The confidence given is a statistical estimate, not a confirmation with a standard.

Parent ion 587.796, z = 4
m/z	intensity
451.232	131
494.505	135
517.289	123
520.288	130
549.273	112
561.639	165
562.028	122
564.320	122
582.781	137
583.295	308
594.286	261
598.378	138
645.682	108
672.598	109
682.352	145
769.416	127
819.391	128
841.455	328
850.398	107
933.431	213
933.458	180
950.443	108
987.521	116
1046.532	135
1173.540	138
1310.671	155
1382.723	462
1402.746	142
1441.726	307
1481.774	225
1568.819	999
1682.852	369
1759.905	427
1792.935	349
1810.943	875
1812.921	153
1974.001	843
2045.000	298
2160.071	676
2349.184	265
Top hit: STDAYELSVANRLYGEKEFR
Confidence: 90%
Competing matches: nothing close
Measured neutral mass: 2347.155 Da
Order not shown by the fragments: S1-T2, A10-K17, E18-R20
Peak annotations: 451.23 -> y3 | 583.30 -> p-H2O⁴⁺ | 682.35 -> y17³⁺ | 841.46 -> y14²⁺ | 987.52 -> y16²⁺ | 1382.72 -> y11 | 1481.77 -> y12 | 1568.82 -> y13 | 1792.94 -> y15-H2O | 1810.94 -> y15 | 1974.00 -> y16 | 2160.07 -> y18

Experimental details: This one is from Bos taurus. Sample details: material: feces; setting: rewilded free-ranging herd, forest and coastal foraging; extract: microbial cell protein, in-gel tryptic digest. Protein cleavage by trypsin. The data come from timsTOF Pro.